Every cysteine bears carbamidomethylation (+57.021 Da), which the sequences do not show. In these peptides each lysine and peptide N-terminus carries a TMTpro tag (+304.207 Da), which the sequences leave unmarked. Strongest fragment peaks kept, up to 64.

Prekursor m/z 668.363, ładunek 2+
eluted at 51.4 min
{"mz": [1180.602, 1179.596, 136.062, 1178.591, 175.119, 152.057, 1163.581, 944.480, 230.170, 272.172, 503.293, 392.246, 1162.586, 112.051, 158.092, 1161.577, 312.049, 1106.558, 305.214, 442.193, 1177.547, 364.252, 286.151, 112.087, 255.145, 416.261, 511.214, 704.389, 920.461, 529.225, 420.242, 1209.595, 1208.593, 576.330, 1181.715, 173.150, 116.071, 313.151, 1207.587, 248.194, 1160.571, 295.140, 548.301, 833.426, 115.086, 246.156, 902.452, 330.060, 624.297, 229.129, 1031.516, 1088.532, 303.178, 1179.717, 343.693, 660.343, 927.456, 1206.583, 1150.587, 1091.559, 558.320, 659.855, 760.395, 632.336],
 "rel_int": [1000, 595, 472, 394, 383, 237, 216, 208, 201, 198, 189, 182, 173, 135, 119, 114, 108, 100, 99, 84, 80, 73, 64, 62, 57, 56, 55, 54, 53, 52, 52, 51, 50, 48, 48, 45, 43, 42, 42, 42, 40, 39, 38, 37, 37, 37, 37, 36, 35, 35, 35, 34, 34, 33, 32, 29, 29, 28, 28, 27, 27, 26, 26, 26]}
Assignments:
| m/z | ion |
|---|---|
| 175.119 | y1 +R |
| 246.156 | y2 +A |
| 303.178 | y3 +G |
| 416.261 | y4 +I |
| 503.293 | y5 +S |
| 632.336 | y6 +E |
| 760.395 | y7 +Q |
| 944.480 | y9 +PS |
| 392.246 | b1 +S |
| 576.330 | b3 +PS |
| 704.389 | b4 +Q |
| 833.426 | b5 +E |
| 920.461 | b6 +S |
| 158.092 | y1-NH3 |
| 229.129 | y2-NH3 |
| 286.151 | y3-NH3 |
| 927.456 | y9-NH3 |
| 558.320 | b3-H2O |
| 902.452 | b6-H2O |
| 364.252 | a1 |
| 659.855 | p-NH3++ |
| 295.140 | internal-PSQ-H2O |
| 313.151 | internal-PSQ |
| 442.193 | internal-PSQE |
| 529.225 | internal-PSQES |
| 112.087 | Imm-R-NH3 |
| 305.214 | cleaved tag |
Sequences that fit:
#1 SPSQESIGAR (firm)
Formula: C49[13C]7H95N15[15N]2O20; Explained intensity: 30%; Bond coverage: 8 of 9; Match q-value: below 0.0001; Protein's organism: Homo sapiens; Neutral mass: 1334.711 Da; Stretches of unproven order: P2-S3

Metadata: The sample was taken from Homo sapiens. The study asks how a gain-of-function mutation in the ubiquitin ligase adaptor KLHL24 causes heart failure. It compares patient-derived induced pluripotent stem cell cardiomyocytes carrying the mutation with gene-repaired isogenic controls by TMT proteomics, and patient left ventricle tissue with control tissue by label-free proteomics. Protease: trypsin. Spectra were recorded on Orbitrap Exploris 480 using HCD fragmentation.